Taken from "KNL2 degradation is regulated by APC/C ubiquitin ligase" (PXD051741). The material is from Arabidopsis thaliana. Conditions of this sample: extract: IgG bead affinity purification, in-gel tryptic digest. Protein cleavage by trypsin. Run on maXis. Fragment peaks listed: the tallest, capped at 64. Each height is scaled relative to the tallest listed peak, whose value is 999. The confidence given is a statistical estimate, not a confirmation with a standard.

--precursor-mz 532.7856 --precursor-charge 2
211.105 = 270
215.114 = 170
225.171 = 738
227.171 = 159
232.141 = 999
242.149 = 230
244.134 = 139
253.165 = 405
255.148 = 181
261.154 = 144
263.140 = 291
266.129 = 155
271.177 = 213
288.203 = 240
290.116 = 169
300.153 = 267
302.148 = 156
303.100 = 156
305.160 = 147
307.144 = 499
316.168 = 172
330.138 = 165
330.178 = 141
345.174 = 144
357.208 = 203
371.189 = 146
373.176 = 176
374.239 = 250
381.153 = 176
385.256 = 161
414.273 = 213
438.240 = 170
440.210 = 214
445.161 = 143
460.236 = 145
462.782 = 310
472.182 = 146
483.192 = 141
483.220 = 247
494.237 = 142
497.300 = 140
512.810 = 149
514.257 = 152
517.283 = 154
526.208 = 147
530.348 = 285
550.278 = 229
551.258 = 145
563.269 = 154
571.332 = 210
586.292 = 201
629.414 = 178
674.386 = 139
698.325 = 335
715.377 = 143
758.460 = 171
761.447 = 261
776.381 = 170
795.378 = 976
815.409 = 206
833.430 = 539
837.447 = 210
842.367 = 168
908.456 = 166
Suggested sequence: RIPFGFDGR - confident, 99%
Modifications: none
Molecular formula: C49H73N15O12
Monoisotopic mass: 1063.5563 Da
Mass error: +0.3 ppm
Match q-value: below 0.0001
Neutral mass: 1063.557 Da
Assignments:
211.105 = 270 (?)
215.114 = 170 (y2-NH3)
225.171 = 738 (?)
227.171 = 159 (?)
232.141 = 999 (y2)
242.149 = 230 (?)
244.134 = 139 (?)
253.165 = 405 (b2-NH3)
255.148 = 181 (?)
261.154 = 144 (?)
263.140 = 291 (?)
266.129 = 155 (?)
271.177 = 213 (?)
288.203 = 240 (?)
290.116 = 169 (?)
300.153 = 267 (?)
302.148 = 156 (internal-PFG)
303.100 = 156 (?)
305.160 = 147 (?)
307.144 = 499 (?)
316.168 = 172 (?)
330.138 = 165 (y3-NH3)
330.178 = 141 (?)
345.174 = 144 (?)
357.208 = 203 (?)
371.189 = 146 (?)
373.176 = 176 (?)
374.239 = 250 (?)
381.153 = 176 (?)
385.256 = 161 (?)
414.273 = 213 (?)
438.240 = 170 (?)
440.210 = 214 (?)
445.161 = 143 (?)
460.236 = 145 (?)
462.782 = 310 (?)
472.182 = 146 (?)
483.192 = 141 (?)
483.220 = 247 (?)
494.237 = 142 (y4)
497.300 = 140 (?)
512.810 = 149 (?)
514.257 = 152 (?)
517.283 = 154 (?)
526.208 = 147 (?)
530.348 = 285 (?)
550.278 = 229 (?)
551.258 = 145 (y5)
563.269 = 154 (?)
571.332 = 210 (b5)
586.292 = 201 (?)
629.414 = 178 (?)
674.386 = 139 (?)
698.325 = 335 (y6)
715.377 = 143 (?)
758.460 = 171 (?)
761.447 = 261 (?)
776.381 = 170 (?)
795.378 = 976 (y7)
815.409 = 206 (?)
833.430 = 539 (b7)
837.447 = 210 (?)
842.367 = 168 (?)
908.456 = 166 (y8)